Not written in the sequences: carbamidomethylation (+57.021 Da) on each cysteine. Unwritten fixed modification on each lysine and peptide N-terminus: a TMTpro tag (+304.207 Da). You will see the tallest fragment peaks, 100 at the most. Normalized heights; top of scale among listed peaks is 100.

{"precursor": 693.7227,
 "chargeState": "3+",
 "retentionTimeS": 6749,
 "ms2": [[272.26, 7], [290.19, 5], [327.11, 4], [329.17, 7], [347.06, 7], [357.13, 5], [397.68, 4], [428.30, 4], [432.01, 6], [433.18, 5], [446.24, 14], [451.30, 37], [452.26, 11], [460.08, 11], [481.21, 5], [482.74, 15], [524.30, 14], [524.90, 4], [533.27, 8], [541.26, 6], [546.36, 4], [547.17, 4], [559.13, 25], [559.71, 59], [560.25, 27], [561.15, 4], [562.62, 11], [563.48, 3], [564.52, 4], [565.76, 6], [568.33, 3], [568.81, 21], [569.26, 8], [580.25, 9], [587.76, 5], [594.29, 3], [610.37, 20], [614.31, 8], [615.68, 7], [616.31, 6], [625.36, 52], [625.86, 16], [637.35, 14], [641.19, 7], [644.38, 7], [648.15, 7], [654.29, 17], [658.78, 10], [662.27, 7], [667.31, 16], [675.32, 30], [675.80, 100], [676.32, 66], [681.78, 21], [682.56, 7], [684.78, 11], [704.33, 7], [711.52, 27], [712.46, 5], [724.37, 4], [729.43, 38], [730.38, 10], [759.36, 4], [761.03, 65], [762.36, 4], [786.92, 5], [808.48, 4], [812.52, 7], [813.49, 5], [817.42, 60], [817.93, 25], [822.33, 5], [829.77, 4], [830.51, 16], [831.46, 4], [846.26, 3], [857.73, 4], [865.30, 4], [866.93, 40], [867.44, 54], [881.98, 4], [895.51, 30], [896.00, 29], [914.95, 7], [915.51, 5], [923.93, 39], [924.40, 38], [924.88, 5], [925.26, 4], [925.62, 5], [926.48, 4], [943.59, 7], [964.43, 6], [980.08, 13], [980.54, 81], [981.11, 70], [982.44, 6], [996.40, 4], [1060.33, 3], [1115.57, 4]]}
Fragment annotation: 290.19 y3 +GLT | 347.06 y4 +G | 446.24 y5 +V | 559.13 y6 +I | 729.43 y8 +GL | 830.51 y9 +T | 943.59 y10 +L | 1115.57 y12 +TA | 865.30 b6 | 964.43 b7 +V | 568.81 b9^2+ +TA | 625.36 b10^2+ +L | 675.80 b11^2+ +T | 761.03 b13^2+ +GL | 817.42 b14^2+ +I | 867.44 b15^2+ +V | 895.51 b16^2+ +G | 923.93 b17^2+ +G | 980.54 b18^2+ +L | 329.17 y4-H2O | 711.52 y8-H2O | 712.46 y8-H2O iso1 | 730.38 y8 iso1 | 831.46 y9 iso1
Likeliest peptide: ASTDDAVTALTGLIVGGLT
Match confidence: very likely
Lower-ranked matches: nothing close
Chemical formula: C84[13C]7H156N20[15N]2O32 | Calculated monoisotopic mass: 2078.1432 Da | Intensity explained: 43% | Cleavages seen: 11 of 18 | Species: Streptomyces formicae | Observed mass: 2078.146 Da | Residues whose order the peaks leave open: A1-A6, T8-A9, G12-L13

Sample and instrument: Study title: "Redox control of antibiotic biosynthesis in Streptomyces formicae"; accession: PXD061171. This sample is of Streptomyces formicae origin. Recorded for this sample: material: whole-cell biomass; medium: SFM agar; time: 5 days growth. The peptides result from digestion with trypsin. Mass spectrometer: Orbitrap Eclipse. Fragmentation method: CID. Fragment m/z values are accurate only to about 0.5.